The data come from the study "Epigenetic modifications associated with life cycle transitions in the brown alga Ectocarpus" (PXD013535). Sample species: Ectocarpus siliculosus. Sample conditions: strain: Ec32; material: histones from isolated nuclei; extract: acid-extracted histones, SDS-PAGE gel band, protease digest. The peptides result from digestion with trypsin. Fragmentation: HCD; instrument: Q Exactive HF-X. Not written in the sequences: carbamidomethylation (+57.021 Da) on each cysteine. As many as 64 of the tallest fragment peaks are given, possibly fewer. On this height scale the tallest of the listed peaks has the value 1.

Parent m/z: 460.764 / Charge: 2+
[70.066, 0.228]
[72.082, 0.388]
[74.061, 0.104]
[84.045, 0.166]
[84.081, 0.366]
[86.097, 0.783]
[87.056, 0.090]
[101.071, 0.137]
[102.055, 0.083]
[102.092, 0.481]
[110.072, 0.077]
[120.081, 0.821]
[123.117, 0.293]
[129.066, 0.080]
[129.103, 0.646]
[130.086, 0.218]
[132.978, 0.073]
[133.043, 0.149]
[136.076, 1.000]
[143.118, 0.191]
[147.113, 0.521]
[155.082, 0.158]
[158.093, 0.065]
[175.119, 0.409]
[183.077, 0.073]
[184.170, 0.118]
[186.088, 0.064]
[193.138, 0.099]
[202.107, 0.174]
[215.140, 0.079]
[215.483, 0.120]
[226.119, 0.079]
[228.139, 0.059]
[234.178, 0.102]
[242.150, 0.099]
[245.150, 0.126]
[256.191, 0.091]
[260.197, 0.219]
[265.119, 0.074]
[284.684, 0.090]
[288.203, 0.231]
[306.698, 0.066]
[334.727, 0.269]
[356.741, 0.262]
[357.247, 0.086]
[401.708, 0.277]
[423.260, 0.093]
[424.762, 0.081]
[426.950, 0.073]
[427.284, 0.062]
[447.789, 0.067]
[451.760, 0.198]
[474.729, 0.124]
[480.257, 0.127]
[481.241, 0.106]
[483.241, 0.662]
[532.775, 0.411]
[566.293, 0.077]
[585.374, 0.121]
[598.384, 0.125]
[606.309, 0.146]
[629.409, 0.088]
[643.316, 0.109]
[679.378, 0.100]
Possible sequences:
  QAANLYIK (0.80)
  QQAGLYIK (0.05)
More than one sequence is compatible with the scan.
Ions assigned, taking the likeliest candidate: 147.11 = y(1), 260.20 = y(2), 423.26 = y(3), 129.10 = y(1)-H2O, 130.09 = y(1)-NH3, 183.08 = b(2)-NH3, 480.26 = b(5)-H2O, 481.24 = b(5)-NH3, 643.32 = b(6)-H2O, 101.07 = a(1), 451.76 = precursor-H2O^2, 84.05 = Q-NH3 immonium, 84.08 = K-NH3 immonium, 86.10 = L/I immonium, 87.06 = N immonium, 136.08 = Y immonium